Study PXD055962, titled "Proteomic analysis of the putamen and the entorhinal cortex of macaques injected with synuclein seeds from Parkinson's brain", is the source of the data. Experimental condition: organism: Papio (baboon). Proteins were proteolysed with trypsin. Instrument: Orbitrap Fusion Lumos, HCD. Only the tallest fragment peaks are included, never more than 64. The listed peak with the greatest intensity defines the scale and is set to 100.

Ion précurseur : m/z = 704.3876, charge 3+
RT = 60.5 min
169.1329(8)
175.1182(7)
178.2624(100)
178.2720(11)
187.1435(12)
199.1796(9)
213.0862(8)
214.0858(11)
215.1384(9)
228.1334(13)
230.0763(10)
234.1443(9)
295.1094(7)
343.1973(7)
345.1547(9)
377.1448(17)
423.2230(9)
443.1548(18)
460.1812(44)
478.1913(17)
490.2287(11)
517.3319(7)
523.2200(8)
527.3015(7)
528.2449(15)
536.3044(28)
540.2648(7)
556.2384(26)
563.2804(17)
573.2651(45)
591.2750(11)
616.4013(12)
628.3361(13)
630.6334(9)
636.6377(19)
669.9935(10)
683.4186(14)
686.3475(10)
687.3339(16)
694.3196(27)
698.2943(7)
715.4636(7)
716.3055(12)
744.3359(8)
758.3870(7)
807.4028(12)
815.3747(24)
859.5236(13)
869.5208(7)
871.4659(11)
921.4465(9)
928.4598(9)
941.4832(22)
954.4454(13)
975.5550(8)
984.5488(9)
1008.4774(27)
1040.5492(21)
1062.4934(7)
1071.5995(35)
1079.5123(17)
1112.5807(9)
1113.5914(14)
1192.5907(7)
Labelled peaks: 1071.60 -> y11 | 536.30 -> y11(2+) | 941.48 -> b8 | 1040.55 -> b9 | 859.52 -> y9 | 228.13 -> b2 | 616.40 -> y6 | 215.14 -> y4-NH3(2+) | 234.14 -> y2 | 715.46 -> y7 | 527.30 -> y11-H2O(2+) | 517.33 -> y5
Matches:
- LNTLAHYQVPDGSVVALVSK - probable
Modifications: none
Monoisotopic mass: 2110.1423 Da
Intensity explained: 19%
Observed mass: 2110.141 Da
Residues whose order the peaks leave open: L1-N2, T3-Q8, P10-D11, G12-S13, A16-V18, S19-K20